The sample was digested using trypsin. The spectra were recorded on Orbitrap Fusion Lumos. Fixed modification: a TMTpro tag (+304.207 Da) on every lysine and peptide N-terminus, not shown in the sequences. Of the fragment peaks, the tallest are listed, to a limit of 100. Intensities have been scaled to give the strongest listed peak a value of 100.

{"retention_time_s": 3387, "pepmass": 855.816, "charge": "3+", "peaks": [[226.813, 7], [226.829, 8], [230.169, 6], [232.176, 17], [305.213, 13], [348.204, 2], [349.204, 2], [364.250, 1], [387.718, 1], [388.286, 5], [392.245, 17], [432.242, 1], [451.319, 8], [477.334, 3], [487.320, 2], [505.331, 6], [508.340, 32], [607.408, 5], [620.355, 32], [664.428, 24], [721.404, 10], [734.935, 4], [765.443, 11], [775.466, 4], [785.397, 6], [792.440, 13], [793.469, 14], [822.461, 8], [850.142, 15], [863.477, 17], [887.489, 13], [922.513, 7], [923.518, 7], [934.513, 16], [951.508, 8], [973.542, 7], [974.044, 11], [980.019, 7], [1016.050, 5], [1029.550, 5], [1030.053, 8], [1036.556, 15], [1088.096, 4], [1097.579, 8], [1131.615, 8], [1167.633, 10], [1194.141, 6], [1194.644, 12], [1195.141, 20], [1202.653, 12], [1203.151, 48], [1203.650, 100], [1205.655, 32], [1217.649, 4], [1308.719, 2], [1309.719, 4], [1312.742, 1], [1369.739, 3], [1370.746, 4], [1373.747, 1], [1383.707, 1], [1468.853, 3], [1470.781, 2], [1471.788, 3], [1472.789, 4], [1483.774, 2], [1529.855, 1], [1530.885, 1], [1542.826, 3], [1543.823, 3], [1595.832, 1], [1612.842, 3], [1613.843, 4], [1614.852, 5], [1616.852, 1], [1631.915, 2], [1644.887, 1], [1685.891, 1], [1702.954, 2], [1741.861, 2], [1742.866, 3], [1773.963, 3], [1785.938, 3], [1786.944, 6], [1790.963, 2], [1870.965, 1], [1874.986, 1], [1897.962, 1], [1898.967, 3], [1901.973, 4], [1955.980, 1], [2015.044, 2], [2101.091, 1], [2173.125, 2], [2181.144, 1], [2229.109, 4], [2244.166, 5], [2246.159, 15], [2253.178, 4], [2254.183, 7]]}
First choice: SIDTAAAYKNEEGVGK - secure
Formula: C94[13C]21H188N22[15N]6O36 | Cleavages seen: 15 of 15 | Order not fixed by the main ion series: none
Peak assignments: 305.213: intact tag | 364.250: a1 | 392.245: b1 | 451.319: y1 | 477.334: a2 | 487.320: b2-H2O | 505.331: b2 | 508.340: y2 | 607.408: y3 | 620.355: b3 | 664.428: y4 | 721.404: b4 | 734.935: y8 2+ | 765.443: b9 2+ | 775.466: y5-H2O | 792.440: b5 | 793.469: y5 | 822.461: b10 2+ | 850.142: precursor-NH3 3+ | 863.477: b6 | 922.513: y6 | 923.518: y6 isotope | 934.513: b7 | 951.508: b12 2+ | 973.542: y13 2+ | 974.044: y13 2+ isotope | 980.019: b13 2+ | 1029.550: b14 2+ | 1030.053: b14 2+ isotope | 1036.556: y7 | 1097.579: b8 | 1468.853: y8 | 1631.915: y9 | 1702.954: y10